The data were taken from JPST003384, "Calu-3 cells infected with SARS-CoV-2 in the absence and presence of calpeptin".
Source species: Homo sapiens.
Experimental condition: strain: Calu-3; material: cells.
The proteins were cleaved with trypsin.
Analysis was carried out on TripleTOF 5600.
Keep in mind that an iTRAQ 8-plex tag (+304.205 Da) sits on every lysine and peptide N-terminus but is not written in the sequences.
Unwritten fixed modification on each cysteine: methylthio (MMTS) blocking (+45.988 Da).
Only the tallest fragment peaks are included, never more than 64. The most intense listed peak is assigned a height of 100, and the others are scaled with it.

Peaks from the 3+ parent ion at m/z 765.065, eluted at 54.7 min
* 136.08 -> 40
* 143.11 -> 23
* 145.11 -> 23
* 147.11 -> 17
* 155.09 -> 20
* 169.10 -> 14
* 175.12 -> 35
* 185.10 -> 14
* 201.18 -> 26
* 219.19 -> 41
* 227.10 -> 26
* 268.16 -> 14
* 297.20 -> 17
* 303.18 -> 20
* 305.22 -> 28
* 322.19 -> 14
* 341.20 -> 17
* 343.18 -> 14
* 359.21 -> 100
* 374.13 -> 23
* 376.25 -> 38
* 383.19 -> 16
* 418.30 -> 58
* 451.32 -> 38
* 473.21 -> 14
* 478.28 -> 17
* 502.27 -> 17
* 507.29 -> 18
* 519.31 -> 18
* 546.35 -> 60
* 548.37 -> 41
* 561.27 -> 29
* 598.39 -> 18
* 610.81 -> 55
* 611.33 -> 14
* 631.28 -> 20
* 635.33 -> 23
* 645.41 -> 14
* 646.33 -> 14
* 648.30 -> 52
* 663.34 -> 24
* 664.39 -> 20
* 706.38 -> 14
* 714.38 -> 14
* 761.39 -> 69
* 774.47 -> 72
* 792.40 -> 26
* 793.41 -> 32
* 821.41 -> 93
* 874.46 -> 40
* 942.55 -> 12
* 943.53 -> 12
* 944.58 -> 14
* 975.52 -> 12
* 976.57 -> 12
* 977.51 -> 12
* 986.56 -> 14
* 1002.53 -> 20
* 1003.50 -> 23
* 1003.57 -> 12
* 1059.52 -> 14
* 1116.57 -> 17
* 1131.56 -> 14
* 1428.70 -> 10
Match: AMQADISQAAQILSSDPSR
Conf.: 99%
Mods: only the fixed ones
Intensity explained: 31%
Bonds covered: 11 of 18
Protein match: Lamina-associated polypeptide 2, isoform alpha (TMPO, P42166)
Residues: 592-610
Protein's organism: Homo sapiens
Measured neutral mass: 2292.173 Da
Order not fixed by the main ion series: Q3-A4, I6-A10, S15-D16, P17-S18
Ions assigned: y1 (175.12); y3 (359.21); b1 (376.25); b2 (507.29); y5 (561.27); y6 (648.30); b4 (706.38); y7 (761.39); b5 (821.41); y8 (874.46); y9 (1002.53); b8-H2O (1131.56)